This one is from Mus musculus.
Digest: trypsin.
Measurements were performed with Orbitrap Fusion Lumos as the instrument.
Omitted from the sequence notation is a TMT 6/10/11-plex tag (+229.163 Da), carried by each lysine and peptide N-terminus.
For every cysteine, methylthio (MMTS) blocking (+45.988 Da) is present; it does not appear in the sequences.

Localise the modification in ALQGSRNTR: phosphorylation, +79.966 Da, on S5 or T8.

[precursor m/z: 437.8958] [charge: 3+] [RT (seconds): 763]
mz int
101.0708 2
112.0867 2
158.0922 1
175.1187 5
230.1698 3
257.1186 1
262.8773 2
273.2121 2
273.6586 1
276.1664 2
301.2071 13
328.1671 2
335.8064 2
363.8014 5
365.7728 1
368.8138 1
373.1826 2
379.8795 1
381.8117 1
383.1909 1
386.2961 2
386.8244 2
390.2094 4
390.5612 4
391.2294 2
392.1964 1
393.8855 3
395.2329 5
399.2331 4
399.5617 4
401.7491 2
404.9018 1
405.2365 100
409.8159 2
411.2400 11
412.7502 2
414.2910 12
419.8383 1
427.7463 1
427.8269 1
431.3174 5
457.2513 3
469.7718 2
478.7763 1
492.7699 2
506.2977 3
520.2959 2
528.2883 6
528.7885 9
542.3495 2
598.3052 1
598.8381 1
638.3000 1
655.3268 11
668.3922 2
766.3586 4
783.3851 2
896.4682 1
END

Placement on S5 fits y4^2 at 273.6586, y2 at 276.1664 and y3 at 390.2094; placement on T8 does not. ALQGS[Phospho]RNTR, with S5 as the site.

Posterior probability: 99%
Annotation: 405.24 precursor-98^3, 301.21 b1, 414.29 b2, 175.12 y1, 390.21 y3, 230.17 tag ion, 457.25 y8-98^2, 542.35 b3, 276.17 y2, 386.30 a2, 412.75 b6-98^2, 273.21 a1, 112.09 immonium R-17, 469.77 b7-98^2, 373.18 y3-17, 101.07 immonium Q, 668.39 b5-98, 520.30 b8-98^2, 273.66 y4^2, 158.09 y1-17